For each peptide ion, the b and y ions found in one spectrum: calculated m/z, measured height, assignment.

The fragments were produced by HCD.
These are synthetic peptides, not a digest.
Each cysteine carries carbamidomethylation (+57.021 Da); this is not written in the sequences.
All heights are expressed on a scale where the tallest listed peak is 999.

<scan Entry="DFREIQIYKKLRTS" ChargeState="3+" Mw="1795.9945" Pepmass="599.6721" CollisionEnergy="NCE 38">
<Mz>106.050 207.098 263.103 274.627 302.692 331.169 363.199 366.740 395.198 419.204 448.272 476.283 504.814 548.246 604.378 661.330 689.906 732.473 789.389 895.536 902.473 1008.620 1065.536 1136.679 1193.631</Mz>
<height>44 27 45 18 18 50 142 91 54 122 64 505 17 401 999 504 23 642 745 409 167 98 51 18 15</height>
<annotation>"y1+" "y2+" "b2+" "b4++" "y5++" "b5++" "y3+" "y6++" "b6++" "b3+" "y7++" "y4+" "y8++" "b4+" "y5+" "b5+" "y11++" "y6+" "b6+" "y7+" "b7+" "y8+" "b8+" "y9+" "b9+"</annotation>
</scan>

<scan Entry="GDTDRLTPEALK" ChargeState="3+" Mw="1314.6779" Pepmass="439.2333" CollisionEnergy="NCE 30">
<Mz>147.113 173.056 260.197 279.168 331.234 380.185 460.277 464.285 521.798 545.231 557.329 572.322 629.836 759.363</Mz>
<height>533 197 128 403 261 63 127 75 183 169 999 787 46 115</height>
<annotation>"y1+" "b2+" "y2+" "y5++" "y3+" "b7++" "y4+" "y8++" "y9++" "b5+" "y5+" "y10++" "y11++" "b7+"</annotation>
</scan>

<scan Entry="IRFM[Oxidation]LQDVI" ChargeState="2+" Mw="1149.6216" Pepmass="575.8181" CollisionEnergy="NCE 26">
<Mz>132.102 231.170 403.223 460.737 510.271 677.380 805.439 920.466 1019.534</Mz>
<height>295 179 99 703 121 116 317 999 311</height>
<annotation>"y1+" "y2+" "b6++" "b7++" "b8++" "b5+" "b6+" "b7+" "b8+"</annotation>
</scan>

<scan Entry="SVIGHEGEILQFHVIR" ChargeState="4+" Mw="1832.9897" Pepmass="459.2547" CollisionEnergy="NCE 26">
<Mz>175.119 187.108 262.669 288.203 336.203 387.271 400.232 456.774 493.269 494.272 512.276 513.316 524.330 549.970 577.838 582.993 606.348 670.870 671.399 739.399 767.910 799.457 809.379 912.541</Mz>
<height>21 157 39 30 37 59 25 47 336 7 313 19 116 999 6 33 101 121 177 24 41 83 6 33</height>
<annotation>"y1+" "b2+" "y4++" "y2+" "y5++" "y3+" "y6++" "y7++" "y12+++" "b5+" "y13+++" "y8++" "y4+" "y14+++" "y9++" "y15+++" "y10++" "y11++" "y5+" "y12++" "y13++" "y6+" "b8+" "y7+"</annotation>
</scan>

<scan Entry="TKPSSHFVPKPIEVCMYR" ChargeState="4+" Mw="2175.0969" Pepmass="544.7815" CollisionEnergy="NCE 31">
<Mz>175.119 230.150 315.130 319.666 338.182 393.201 469.223 534.254 559.286 588.297 598.302 617.308 629.253 638.326 646.828 649.659 660.377 692.357 696.362 728.322 769.897 838.426 857.364 881.942 884.462 925.458 970.448 1067.501 1292.649</Mz>
<height>114 193 35 41 37 33 61 354 61 83 38 67 187 57 121 999 37 52 99 183 65 41 225 39 29 37 81 290 44</height>
<annotation>"y1+" "b2+" "y4++" "b6++" "y2+" "b7++" "y3+" "y8++" "y13+++" "y14+++" "y9++" "y15+++" "y4+" "b6+" "y10++" "y16+++" "b12++" "y17+++" "y11++" "y5+" "y12++" "y13++" "y6+" "y14++" "b8+" "y15++" "y7+" "y8+" "y10+"</annotation>
</scan>

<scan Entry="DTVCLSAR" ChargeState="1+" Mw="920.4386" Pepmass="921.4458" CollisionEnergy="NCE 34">
<Mz>175.119 217.082 246.156 333.188 446.272 476.181 589.265 606.303 676.297 705.371 806.419</Mz>
<height>559 99 85 151 115 296 223 57 44 49 999</height>
<annotation>"y1+" "b2+" "y2+" "y3+" "y4+" "b4+" "b5+" "y5+" "b6+" "y6+" "y7+"</annotation>
</scan>

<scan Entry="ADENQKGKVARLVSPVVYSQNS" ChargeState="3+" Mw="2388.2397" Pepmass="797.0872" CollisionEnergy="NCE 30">
<Mz>106.050 187.071 220.093 316.114 348.151 430.157 435.183 558.215 598.247 697.315 705.397 748.913 846.973 896.507 970.495 978.039 1021.555 1085.584</Mz>
<height>21 28 224 22 69 34 77 61 27 28 139 136 707 999 35 423 169 170</height>
<annotation>"y1+" "b2+" "y2+" "b3+" "y3+" "b4+" "y4+" "b5+" "y5+" "y6+" "b13++" "b14++" "b16++" "b17++" "b9+" "b18++" "b19++" "b20++"</annotation>
</scan>

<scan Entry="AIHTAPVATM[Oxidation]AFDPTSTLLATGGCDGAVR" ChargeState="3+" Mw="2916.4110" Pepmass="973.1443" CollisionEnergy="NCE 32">
<Mz>175.119 322.187 402.246 423.235 494.272 517.273 540.779 671.827 677.304 690.393 734.325 761.430 770.877 791.346 862.478 892.394 963.431 1076.515 1080.551 1189.599 1227.619 1290.647 1342.646 1575.780</Mz>
<height>210 99 701 74 288 66 54 69 79 191 398 156 79 904 63 980 999 750 87 286 133 75 448 190</height>
<annotation>"y1+" "b3+" "y4+" "b4+" "b5+" "y5+" "b11++" "b13++" "y6+" "b7+" "y7+" "b8+" "b15++" "y8+" "b9+" "y9+" "y10+" "y11+" "b11+" "y12+" "b12+" "y13+" "b13+" "y16+"</annotation>
</scan>